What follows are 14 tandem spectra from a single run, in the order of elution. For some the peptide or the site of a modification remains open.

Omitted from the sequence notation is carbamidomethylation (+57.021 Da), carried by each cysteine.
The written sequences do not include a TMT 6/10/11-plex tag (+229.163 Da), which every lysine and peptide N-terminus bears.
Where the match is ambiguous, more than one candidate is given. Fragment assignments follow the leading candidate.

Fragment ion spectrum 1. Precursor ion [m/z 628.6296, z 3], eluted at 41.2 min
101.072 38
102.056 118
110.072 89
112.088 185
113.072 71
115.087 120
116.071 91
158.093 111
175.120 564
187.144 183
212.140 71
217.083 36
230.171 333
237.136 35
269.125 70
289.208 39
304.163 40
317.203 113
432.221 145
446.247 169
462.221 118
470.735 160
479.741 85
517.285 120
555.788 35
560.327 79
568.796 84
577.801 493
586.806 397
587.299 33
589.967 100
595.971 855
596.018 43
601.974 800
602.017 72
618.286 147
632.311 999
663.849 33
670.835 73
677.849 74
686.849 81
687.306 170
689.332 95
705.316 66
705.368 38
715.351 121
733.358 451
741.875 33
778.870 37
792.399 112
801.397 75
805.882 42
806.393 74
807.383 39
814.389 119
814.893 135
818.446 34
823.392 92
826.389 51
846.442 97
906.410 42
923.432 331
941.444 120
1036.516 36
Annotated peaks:
m/z 101.072: imm Q
m/z 102.056: imm E
m/z 112.088: imm R-NH3
m/z 158.093: y1-NH3
m/z 175.120: y1
m/z 217.083: int. DT
m/z 230.171: tag ion
m/z 289.208: a1
m/z 304.163: y2
m/z 317.203: b1
m/z 432.221: y3
m/z 446.247: b2
m/z 470.735: y8-H3PO4²⁺
m/z 517.285: b3
m/z 577.801: y10-H3PO4²⁺
m/z 595.971: p-H3PO4³⁺
m/z 618.286: y5
m/z 632.311: b4
m/z 670.835: y12-H3PO4²⁺
m/z 677.849: b11-H3PO4²⁺
m/z 687.306: y6-H3PO4
m/z 705.368: a5
m/z 715.351: b5-H2O
m/z 733.358: b5
m/z 741.875: b12-H3PO4²⁺
m/z 806.393: b13-H3PO4²⁺
m/z 818.446: a6
m/z 846.442: b6
Possible sequences:
1. SEADTLPRS[Phospho]GEQER	secure

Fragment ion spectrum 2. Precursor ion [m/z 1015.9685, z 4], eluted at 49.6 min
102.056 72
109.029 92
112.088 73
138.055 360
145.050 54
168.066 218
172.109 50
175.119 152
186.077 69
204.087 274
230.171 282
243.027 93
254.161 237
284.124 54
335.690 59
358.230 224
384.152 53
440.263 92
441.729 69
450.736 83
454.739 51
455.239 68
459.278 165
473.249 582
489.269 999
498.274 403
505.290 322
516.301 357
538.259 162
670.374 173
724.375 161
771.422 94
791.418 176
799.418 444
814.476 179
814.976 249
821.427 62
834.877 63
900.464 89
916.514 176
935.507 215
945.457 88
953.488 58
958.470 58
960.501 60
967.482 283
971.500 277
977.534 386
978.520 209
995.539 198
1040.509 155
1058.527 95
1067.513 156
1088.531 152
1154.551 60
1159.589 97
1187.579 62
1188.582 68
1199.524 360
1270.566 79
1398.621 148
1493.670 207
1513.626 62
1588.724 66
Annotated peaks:
m/z 102.056: imm E
m/z 112.088: imm R-NH3
m/z 175.119: y1
m/z 230.171: tag ion
m/z 254.161: int. PR
m/z 284.124: int. PGE
m/z 358.230: b1
m/z 455.239: y5-H2O
m/z 459.278: b2
m/z 473.249: y5
m/z 489.269: y10-H3PO4²⁺
m/z 516.301: b3
m/z 538.259: y10²⁺
m/z 670.374: b5
m/z 724.375: y8-H3PO4
m/z 771.422: a6
m/z 799.418: b6
m/z 900.464: b7
m/z 953.488: b8-H2O
m/z 971.500: b8
m/z 977.534: y10-H3PO4
m/z 1058.527: b9
m/z 1088.531: y22-H3PO4²⁺
m/z 1159.589: a10
m/z 1187.579: b10
m/z 1188.582: b10 isotope
m/z 1493.670: b29²⁺
m/z 1588.724: b15
Possible sequences:
1. QTGPGETASEGGTADQAPTAAGQEESGRDPRPAT[Phospho]PSGGR	probable

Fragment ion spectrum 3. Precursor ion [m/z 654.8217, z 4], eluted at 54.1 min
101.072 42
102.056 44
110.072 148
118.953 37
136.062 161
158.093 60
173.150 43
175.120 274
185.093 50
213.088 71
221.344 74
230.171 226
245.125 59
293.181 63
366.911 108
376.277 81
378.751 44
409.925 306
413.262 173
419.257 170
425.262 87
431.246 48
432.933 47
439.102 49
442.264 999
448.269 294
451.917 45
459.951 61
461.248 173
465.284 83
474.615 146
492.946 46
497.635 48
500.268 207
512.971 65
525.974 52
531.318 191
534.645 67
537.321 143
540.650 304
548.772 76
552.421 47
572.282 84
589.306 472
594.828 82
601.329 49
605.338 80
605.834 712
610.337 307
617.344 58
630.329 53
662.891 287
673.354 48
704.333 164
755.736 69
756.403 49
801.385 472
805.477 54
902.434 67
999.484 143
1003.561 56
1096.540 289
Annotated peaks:
m/z 101.072: imm Q
m/z 102.056: imm E
m/z 158.093: y1-NH3
m/z 175.120: y1
m/z 230.171: tag ion
m/z 245.125: y2-NH3
m/z 431.246: b2
m/z 451.917: b7³⁺
m/z 461.248: y5
m/z 500.268: b3-H3PO4
m/z 548.772: y11²⁺
m/z 572.282: b10³⁺
m/z 589.306: y6
m/z 630.329: p-H3PO4⁴⁺
m/z 704.333: y7
m/z 801.385: y8
m/z 902.434: y9
m/z 999.484: y10
m/z 1096.540: y11
Possible sequences:
1. SNS[Phospho]LRKES[Phospho]PPTPDQGAASR	probable
2. S[Phospho]NSLRKES[Phospho]PPTPDQGAASR	outside chance
The fragments leave the site open.

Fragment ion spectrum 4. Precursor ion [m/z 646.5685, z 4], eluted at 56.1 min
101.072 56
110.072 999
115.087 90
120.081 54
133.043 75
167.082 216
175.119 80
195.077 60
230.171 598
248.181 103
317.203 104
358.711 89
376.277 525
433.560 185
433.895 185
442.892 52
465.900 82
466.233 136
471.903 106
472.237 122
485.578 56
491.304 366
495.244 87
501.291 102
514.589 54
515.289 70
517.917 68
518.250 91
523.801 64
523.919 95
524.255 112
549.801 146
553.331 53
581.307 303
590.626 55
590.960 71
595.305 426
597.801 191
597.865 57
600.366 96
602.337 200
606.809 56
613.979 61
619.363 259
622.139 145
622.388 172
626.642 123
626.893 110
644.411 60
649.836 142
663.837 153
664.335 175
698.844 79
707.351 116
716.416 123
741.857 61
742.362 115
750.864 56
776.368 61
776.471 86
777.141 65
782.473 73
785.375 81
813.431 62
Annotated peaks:
m/z 101.072: imm Q
m/z 110.072: imm H
m/z 120.081: imm F
m/z 133.043: imm C(cam)
m/z 230.171: tag ion
m/z 317.203: b1
m/z 358.711: y4²⁺
m/z 376.277: y1
m/z 442.892: b9³⁺
m/z 471.903: b10³⁺
m/z 472.237: b10³⁺ isotope
m/z 491.304: y2
m/z 515.289: b7²⁺
m/z 553.331: b3-NH3
m/z 595.305: b8²⁺
m/z 602.337: y3-NH3
m/z 619.363: y3
m/z 663.837: b9²⁺
m/z 664.335: b9²⁺ isotope
m/z 707.351: b10²⁺
m/z 716.416: y4
m/z 741.857: b11-H2O²⁺
m/z 750.864: b11²⁺
m/z 785.375: b12-H2O²⁺
Possible sequences:
1. SPRPQSFCHSSSIS[Phospho]PQDK	outside chance
2. SPRPQSFCHSSS[Phospho]ISPQDK	outside chance
3. SPRPQSFCHSS[Phospho]SISPQDK	outside chance
The fragments leave the site open.

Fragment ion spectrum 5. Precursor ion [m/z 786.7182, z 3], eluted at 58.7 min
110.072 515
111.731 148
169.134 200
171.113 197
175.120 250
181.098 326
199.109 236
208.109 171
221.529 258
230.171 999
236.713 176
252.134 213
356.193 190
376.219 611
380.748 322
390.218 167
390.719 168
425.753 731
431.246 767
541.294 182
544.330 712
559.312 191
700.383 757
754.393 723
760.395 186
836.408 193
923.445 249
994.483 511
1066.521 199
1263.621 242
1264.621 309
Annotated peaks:
m/z 175.120: y1
m/z 230.171: tag ion
m/z 356.193: y3-NH3
m/z 431.246: b2
m/z 544.330: b3
m/z 700.383: b5-H3PO4
m/z 836.408: y8
m/z 923.445: y9
m/z 994.483: b7
m/z 1263.621: y13
m/z 1264.621: y13 isotope
Possible sequences:
1. SNISS[Phospho]PVTPTAASSSSTTPTR	uncertain
2. SNIS[Phospho]SPVTPTAASSSSTTPTR	outside chance
3. SNISSPVT[Phospho]PTAASSSSTTPTR	outside chance
The fragments leave the site open.

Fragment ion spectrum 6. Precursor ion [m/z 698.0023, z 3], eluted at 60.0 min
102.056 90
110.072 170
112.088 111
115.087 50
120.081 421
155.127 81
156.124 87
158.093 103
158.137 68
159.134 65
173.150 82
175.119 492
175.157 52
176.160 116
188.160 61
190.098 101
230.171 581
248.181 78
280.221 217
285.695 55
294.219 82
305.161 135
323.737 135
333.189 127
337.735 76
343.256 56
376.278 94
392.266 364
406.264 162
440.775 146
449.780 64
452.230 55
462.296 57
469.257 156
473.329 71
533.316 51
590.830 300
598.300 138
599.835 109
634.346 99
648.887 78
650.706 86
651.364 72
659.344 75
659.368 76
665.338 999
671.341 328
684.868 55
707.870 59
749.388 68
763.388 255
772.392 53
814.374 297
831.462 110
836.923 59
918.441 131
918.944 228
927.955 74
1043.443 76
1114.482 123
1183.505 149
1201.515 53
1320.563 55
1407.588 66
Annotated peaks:
m/z 102.056: imm E
m/z 110.072: imm H
m/z 112.088: imm R-NH3
m/z 120.081: imm F
m/z 158.093: y1-NH3
m/z 175.119: y1
m/z 230.171: tag ion
m/z 294.219: b1²⁺
m/z 305.161: y2-NH3
m/z 337.735: b2²⁺
m/z 406.264: b3²⁺
m/z 440.775: b4-H3PO4²⁺
m/z 452.230: y3-NH3
m/z 469.257: y3
m/z 533.316: b6-H3PO4²⁺
m/z 590.830: b7-H3PO4²⁺
m/z 598.300: y4
m/z 634.346: b8-H3PO4²⁺
m/z 665.338: p-H3PO4³⁺
m/z 763.388: b10-H3PO4²⁺
m/z 814.374: y6
m/z 836.923: b11-H3PO4²⁺
m/z 1043.443: y8
m/z 1114.482: y9
m/z 1183.505: y10-H3PO4
m/z 1320.563: y11-H3PO4
m/z 1407.588: y12-H3PO4
Possible sequences:
1. KSHS[Phospho]ANDSEEFFR	secure

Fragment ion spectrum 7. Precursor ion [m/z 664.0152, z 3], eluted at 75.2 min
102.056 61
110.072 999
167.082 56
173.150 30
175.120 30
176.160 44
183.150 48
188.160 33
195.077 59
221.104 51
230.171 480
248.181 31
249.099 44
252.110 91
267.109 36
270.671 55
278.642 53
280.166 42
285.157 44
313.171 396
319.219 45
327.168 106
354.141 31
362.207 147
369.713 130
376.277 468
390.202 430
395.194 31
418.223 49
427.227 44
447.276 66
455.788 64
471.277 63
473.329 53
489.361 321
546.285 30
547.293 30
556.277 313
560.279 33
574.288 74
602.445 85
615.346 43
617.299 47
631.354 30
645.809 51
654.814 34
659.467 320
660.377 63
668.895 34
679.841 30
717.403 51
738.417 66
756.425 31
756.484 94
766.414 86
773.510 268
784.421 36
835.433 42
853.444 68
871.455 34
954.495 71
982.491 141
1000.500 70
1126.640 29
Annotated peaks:
m/z 102.056: imm E
m/z 110.072: imm H
m/z 230.171: tag ion
m/z 249.099: int. EH-H2O
m/z 252.110: int. HN
m/z 267.109: int. EH
m/z 285.157: int. NGL
m/z 354.141: int. SEH
m/z 362.207: a1
m/z 376.277: y1
m/z 390.202: b1
m/z 447.276: y6-NH3²⁺
m/z 455.788: y6²⁺
m/z 489.361: y2
m/z 556.277: b3-H3PO4
m/z 560.279: b8-H3PO4²⁺
m/z 602.445: y3
m/z 617.299: b9-H3PO4²⁺
m/z 631.354: p-H3PO4³⁺
m/z 645.809: b10-H3PO4²⁺
m/z 659.467: y4
m/z 660.377: y10-NH3²⁺
m/z 668.895: y10²⁺
m/z 756.484: y5-NH3
m/z 766.414: b5-H3PO4
m/z 773.510: y5
m/z 853.444: b6-H3PO4
m/z 982.491: b7-H3PO4
m/z 1126.640: y8
Possible sequences:
1. CPS[Phospho]PISEHNGLIK	secure

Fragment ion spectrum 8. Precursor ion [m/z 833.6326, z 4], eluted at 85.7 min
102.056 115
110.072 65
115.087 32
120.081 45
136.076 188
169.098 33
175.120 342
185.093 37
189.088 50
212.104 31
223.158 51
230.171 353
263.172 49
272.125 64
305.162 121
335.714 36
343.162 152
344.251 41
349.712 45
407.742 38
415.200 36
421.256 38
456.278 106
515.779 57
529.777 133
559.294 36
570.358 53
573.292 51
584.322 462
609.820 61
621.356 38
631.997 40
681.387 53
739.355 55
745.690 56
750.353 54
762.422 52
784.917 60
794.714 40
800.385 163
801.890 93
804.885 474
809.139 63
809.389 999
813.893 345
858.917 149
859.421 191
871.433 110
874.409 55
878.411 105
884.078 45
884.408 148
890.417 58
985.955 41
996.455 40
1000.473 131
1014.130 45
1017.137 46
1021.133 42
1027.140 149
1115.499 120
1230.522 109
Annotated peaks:
m/z 102.056: imm E
m/z 120.081: imm F
m/z 136.076: imm Y
m/z 175.120: y1
m/z 230.171: tag ion
m/z 305.162: y2-NH3
m/z 349.712: b4²⁺
m/z 421.256: y3
m/z 456.278: b2-NH3
m/z 529.777: b8²⁺
m/z 570.358: b3
m/z 573.292: b9²⁺
m/z 584.322: y4
m/z 681.387: b4-NH3
m/z 800.385: y6
m/z 809.139: p-H3PO4⁴⁺
m/z 858.917: y12²⁺
m/z 859.421: y12²⁺ isotope
m/z 871.433: y7
m/z 1000.473: y8
m/z 1115.499: y9
m/z 1230.522: y10
Possible sequences:
1. RSPQGSSESTS[Phospho]SDKEDDEATDYVFR	outside chance
2. RSPQGSSESTSS[Phospho]DKEDDEATDYVFR	outside chance
3. RSPQGSSEST[Phospho]SSDKEDDEATDYVFR	outside chance
The fragments leave the site open.

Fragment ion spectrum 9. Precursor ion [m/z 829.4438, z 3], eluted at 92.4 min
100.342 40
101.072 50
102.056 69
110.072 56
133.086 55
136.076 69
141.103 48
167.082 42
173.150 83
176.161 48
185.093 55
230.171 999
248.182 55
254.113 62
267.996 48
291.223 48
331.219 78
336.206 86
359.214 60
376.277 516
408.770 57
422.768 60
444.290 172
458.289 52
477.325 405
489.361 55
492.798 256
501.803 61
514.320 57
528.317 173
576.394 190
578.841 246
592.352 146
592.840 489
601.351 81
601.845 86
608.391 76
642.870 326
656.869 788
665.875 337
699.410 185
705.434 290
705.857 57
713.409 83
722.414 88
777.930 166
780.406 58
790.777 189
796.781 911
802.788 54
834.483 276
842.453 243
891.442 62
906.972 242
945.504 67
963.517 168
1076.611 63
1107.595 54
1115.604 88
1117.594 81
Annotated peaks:
m/z 101.072: imm Q
m/z 102.056: imm E
m/z 230.171: tag ion
m/z 331.219: a1
m/z 359.214: b1
m/z 376.277: y1
m/z 422.768: b3²⁺
m/z 458.289: b4²⁺
m/z 477.325: y2
m/z 492.798: b5-H3PO4²⁺
m/z 528.317: b6-H3PO4²⁺
m/z 576.394: y3
m/z 592.840: b7-H3PO4²⁺
m/z 656.869: b8-H3PO4²⁺
m/z 705.434: y4
m/z 705.857: b8²⁺
m/z 713.409: b9-H3PO4²⁺
m/z 777.930: b10-H3PO4²⁺
m/z 796.781: p-H3PO4³⁺
m/z 834.483: y5
m/z 842.453: b11-H3PO4²⁺
m/z 891.442: b11²⁺
m/z 906.972: b12-H3PO4²⁺
m/z 945.504: y6-H2O
m/z 963.517: y6
m/z 1076.611: y7
Possible sequences:
1. EQKAS[Phospho]AEQIEEEVTK	secure

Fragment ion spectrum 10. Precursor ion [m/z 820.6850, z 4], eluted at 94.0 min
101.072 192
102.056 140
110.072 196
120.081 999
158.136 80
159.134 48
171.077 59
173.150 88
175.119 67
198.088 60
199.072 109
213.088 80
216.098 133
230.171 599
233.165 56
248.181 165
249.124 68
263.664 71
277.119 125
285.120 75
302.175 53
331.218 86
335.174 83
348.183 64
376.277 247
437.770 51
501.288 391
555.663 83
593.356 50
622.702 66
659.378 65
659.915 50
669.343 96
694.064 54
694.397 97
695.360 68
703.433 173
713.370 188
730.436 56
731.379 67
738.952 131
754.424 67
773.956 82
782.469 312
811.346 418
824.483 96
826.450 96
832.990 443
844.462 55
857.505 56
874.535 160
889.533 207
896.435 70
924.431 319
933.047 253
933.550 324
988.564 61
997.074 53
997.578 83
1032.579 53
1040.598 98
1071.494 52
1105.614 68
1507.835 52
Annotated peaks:
m/z 101.072: imm Q
m/z 102.056: imm E
m/z 120.081: imm F
m/z 198.088: int. SQ-H2O
m/z 213.088: int. PD
m/z 216.098: int. SQ
m/z 230.171: tag ion
m/z 249.124: int. FE-CO
m/z 277.119: int. FE
m/z 331.218: b1
m/z 376.277: y1
m/z 437.770: y6²⁺
m/z 501.288: b3-H3PO4
m/z 555.663: y12³⁺
m/z 593.356: y13³⁺
m/z 659.915: y8²⁺
m/z 694.064: y16³⁺
m/z 694.397: y16³⁺ isotope
m/z 703.433: y9²⁺
m/z 713.370: b5-H3PO4
m/z 730.436: y10-NH3²⁺
m/z 738.952: y10²⁺
m/z 773.956: y11-NH3²⁺
m/z 782.469: y11²⁺
m/z 811.346: b5
m/z 824.483: y12-NH3²⁺
m/z 826.450: b6-H3PO4
m/z 832.990: y12²⁺
m/z 857.505: y6-NH3
m/z 874.535: y6
m/z 889.533: y13²⁺
m/z 896.435: a6
m/z 924.431: b6
m/z 933.047: y14²⁺
m/z 933.550: y14²⁺ isotope
m/z 988.564: y15-NH3²⁺
m/z 997.074: y15²⁺
m/z 997.578: y15²⁺ isotope
m/z 1040.598: y16²⁺
m/z 1071.494: b7
Possible sequences:
1. TTS[Phospho]PDLFESQSLTSASSKPSSARK	favoured
2. TT[Phospho]SPDLFESQSLTSASSKPSSARK	outside chance
The fragments leave the site open.

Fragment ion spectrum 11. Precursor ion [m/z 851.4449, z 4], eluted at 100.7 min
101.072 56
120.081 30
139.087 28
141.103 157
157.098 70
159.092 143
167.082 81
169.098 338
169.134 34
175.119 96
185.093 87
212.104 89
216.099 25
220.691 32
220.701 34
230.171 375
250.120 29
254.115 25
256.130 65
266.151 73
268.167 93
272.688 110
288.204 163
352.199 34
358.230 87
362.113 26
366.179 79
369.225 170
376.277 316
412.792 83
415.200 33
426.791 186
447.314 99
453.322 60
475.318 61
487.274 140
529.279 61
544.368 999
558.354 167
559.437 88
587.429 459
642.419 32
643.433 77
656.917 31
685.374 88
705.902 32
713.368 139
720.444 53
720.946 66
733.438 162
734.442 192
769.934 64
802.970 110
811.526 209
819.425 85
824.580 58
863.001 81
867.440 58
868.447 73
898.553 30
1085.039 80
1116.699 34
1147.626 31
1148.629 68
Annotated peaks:
m/z 101.072: imm Q
m/z 141.103: int. PA-CO
m/z 157.098: int. PS-CO
m/z 159.092: imm W
m/z 167.082: int. PS-H2O
m/z 169.098: int. PA
m/z 185.093: int. PS
m/z 216.099: int. QS
m/z 230.171: tag ion
m/z 256.130: int. SPA
m/z 266.151: int. PPA
m/z 268.167: int. PAV
m/z 272.688: y3²⁺
m/z 362.113: int. PPS[Phospho]
m/z 376.277: y1
m/z 426.791: b4²⁺
m/z 447.314: y2
m/z 475.318: b5²⁺
m/z 544.368: y3
m/z 558.354: b7-H3PO4²⁺
m/z 559.437: a1
m/z 587.429: b1
m/z 643.433: y4
m/z 685.374: y11-NH3²⁺
m/z 720.444: b10-H3PO4²⁺
m/z 720.946: b10-H3PO4²⁺ isotope
m/z 811.526: y6
m/z 898.553: y7
Possible sequences:
1. KPPAPPS[Phospho]PVQSQS[Phospho]PSTNWSPAVPAK	uncertain
2. KPPAPPS[Phospho]PVQSQSPS[Phospho]TNWSPAVPAK	outside chance
3. KPPAPPS[Phospho]PVQS[Phospho]QSPSTNWSPAVPAK	outside chance
4. KPPAPPS[Phospho]PVQSQSPSTNWS[Phospho]PAVPAK	outside chance
The fragments leave the site open.

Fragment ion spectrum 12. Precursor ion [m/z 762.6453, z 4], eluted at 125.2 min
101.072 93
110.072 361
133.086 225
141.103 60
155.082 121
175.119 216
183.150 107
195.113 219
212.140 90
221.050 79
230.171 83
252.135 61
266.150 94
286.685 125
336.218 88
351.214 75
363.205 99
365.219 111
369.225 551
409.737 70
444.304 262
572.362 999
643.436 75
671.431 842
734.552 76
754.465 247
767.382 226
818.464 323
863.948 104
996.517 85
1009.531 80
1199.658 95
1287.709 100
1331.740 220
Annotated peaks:
m/z 101.072: imm Q
m/z 110.072: imm H
m/z 155.082: int. PG
m/z 175.119: y1
m/z 195.113: int. PP
m/z 230.171: tag ion
m/z 252.135: int. PGP
m/z 266.150: int. PPA
m/z 351.214: y3-H2O
m/z 363.205: int. PPPA
m/z 365.219: int. PGPL
m/z 369.225: y3
m/z 444.304: b2
m/z 572.362: b3
m/z 643.436: a4
m/z 671.431: b4
m/z 754.465: b5-CH4SO
m/z 818.464: b5
Possible sequences:
1. TLQVM[Oxidation]PPPAPGPLLASWHGGTGTS[Phospho]PPR	uncertain
2. TLQVM[Oxidation]PPPAPGPLLAS[Phospho]WHGGTGTSPPR	outside chance
The fragments leave the site open.

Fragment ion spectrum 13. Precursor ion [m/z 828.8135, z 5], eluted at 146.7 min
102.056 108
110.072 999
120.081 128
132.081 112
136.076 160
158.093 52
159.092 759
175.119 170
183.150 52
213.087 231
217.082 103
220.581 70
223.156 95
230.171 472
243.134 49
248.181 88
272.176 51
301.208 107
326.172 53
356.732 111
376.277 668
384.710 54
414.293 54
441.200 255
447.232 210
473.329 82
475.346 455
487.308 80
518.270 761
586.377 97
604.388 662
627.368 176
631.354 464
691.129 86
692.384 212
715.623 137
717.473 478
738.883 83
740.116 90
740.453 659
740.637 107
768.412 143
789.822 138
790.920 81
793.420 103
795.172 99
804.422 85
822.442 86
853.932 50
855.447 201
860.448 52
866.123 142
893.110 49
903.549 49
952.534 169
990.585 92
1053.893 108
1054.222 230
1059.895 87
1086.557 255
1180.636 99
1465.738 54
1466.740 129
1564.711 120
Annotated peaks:
m/z 102.056: imm E
m/z 110.072: imm H
m/z 120.081: imm F
m/z 136.076: imm Y
m/z 158.093: y1-NH3
m/z 175.119: y1
m/z 230.171: tag ion
m/z 301.208: b1
m/z 384.710: y8²⁺
m/z 414.293: b2
m/z 447.232: y5
m/z 518.270: y6
m/z 631.354: y7
m/z 692.384: b4
m/z 738.883: b11²⁺
m/z 768.412: y8
m/z 855.447: y9
Possible sequences:
1. ALYDVAEAEERFPAAARPRS[Phospho]PS[Phospho]PISTLSHLAGSAGR	outside chance
2. ALYDVAEAEERFPAAARPRS[Phospho]PSPIS[Phospho]TLSHLAGSAGR	outside chance
3. ALYDVAEAEERFPAAARPRS[Phospho]PSPIST[Phospho]LSHLAGSAGR	outside chance
4. ALYDVAEAEERFPAAARPRSPS[Phospho]PIS[Phospho]TLSHLAGSAGR	outside chance
The fragments leave the site open.

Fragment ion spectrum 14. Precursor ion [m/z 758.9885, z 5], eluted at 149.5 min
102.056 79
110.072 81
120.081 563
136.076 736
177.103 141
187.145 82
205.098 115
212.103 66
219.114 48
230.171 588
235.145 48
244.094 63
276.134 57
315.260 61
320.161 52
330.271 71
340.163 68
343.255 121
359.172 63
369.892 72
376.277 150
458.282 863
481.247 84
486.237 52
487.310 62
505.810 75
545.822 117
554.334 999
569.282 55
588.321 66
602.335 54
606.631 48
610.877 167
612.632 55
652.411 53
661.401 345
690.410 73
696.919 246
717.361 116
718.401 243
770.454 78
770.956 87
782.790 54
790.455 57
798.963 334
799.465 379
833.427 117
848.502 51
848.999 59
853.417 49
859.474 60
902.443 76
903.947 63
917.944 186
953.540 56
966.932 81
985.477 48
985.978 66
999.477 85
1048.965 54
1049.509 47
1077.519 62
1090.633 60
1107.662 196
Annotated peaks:
m/z 102.056: imm E
m/z 110.072: imm H
m/z 120.081: imm F
m/z 136.076: imm Y
m/z 177.103: int. GF-CO
m/z 205.098: int. GF
m/z 212.103: int. PN
m/z 219.114: int. FA
m/z 230.171: tag ion
m/z 276.134: int. GFA
m/z 315.260: a1
m/z 320.161: int. YVG
m/z 340.163: int. PNQ
m/z 343.255: b1
m/z 369.892: y7³⁺
m/z 376.277: y1
m/z 458.282: b2
m/z 487.310: int. KE
m/z 505.810: y6²⁺
m/z 545.822: y7-NH3²⁺
m/z 554.334: y7²⁺
m/z 588.321: int. DDK
m/z 602.335: int. DKE
m/z 610.877: y8²⁺
m/z 652.411: y3-NH3
m/z 661.401: y9²⁺
m/z 696.919: y10²⁺
m/z 717.361: int. EDDK
m/z 718.401: b4
m/z 770.454: y11²⁺
m/z 770.956: y11²⁺ isotope
m/z 790.455: y12-NH3²⁺
m/z 798.963: y12²⁺
m/z 799.465: y12²⁺ isotope
m/z 833.427: b5
m/z 848.502: y13²⁺
m/z 848.999: y13²⁺ isotope
m/z 853.417: b11-H3PO4²⁺
m/z 902.443: b6-H3PO4
m/z 917.944: b12-H3PO4²⁺
m/z 966.932: b12²⁺
m/z 999.477: b13-H3PO4²⁺
m/z 1077.519: b15-H3PO4²⁺
m/z 1090.633: y7-NH3
m/z 1107.662: y7
Possible sequences:
1. LDPYDS[Phospho]SEDDKEYVGFATLPNQVHRK	favoured
2. LDPYDSS[Phospho]EDDKEYVGFATLPNQVHRK	outside chance
The fragments leave the site open.

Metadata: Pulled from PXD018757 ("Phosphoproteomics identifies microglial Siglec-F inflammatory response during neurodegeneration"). Sampled organism(s): Mus musculus. Sample details: method: TMT labelled, phosphopeptide enrichment, LC-MS/MS. Digestion was done with trypsin. Fragmentation | HCD.